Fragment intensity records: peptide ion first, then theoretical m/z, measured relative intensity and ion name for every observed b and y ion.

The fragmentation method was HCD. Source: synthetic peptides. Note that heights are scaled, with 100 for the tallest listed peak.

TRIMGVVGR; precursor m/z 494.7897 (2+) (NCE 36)
(731.423 100) <y_7>
(618.339 85) <y_6>
(487.299 67) <y_5>
(658.370 61) <b_6>
(175.119 56) <y_1>
(814.460 24) <b_8>
(559.302 24) <b_5>
(757.439 23) <b_7>
(258.156 21) <b_2>
(331.209 17) <y_3>
(444.266 13) <y_8^2>
(430.277 9) <y_4>
(371.240 9) <b_3>
(232.140 8) <y_2>

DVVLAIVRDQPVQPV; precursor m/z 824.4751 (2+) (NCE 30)
(215.139 100) <y_2>
(1433.811 39) <b_13>
(1109.631 25) <b_10>
(314.171 22) <b_3>
(215.103 17) <b_2>
(1305.753 17) <b_12>
(498.292 12) <b_5>
(427.255 9) <b_4>
(1221.695 8) <y_11>
(539.319 7) <y_5>
(1037.574 7) <y_9>
(1150.658 6) <y_10>
(938.505 5) <y_8>
(343.198 5) <y_3>
(981.573 5) <b_9>
(118.086 5) <y_1>
(611.376 3) <b_6>
(866.546 3) <b_8>
(1334.779 2) <y_12>
(603.846 1) <b_11^2>
(555.319 1) <b_10^2>
(710.445 1) <b_7>
(667.377 1) <y_6>
(1206.684 1) <b_11>

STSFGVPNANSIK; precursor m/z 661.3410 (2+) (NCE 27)
(743.405 100) <y_7>
(899.495 26) <y_9>
(1046.563 8) <y_10>
(1133.595 8) <y_11>
(842.473 7) <y_8>
(189.087 6) <b_2>
(579.277 5) <b_6>
(480.209 4) <b_5>
(372.206 3) <y_7^2>
(276.119 2) <b_3>
(523.785 2) <y_10^2>
(646.352 1) <y_6>
(147.113 1) <y_1>
(461.272 1) <y_4>
(532.309 1) <y_5>
(347.229 1) <y_3>
(567.301 1) <y_11^2>
(423.187 1) <b_4>
(421.740 1) <y_8^2>
(260.197 1) <y_2>
(617.825 1) <y_12^2>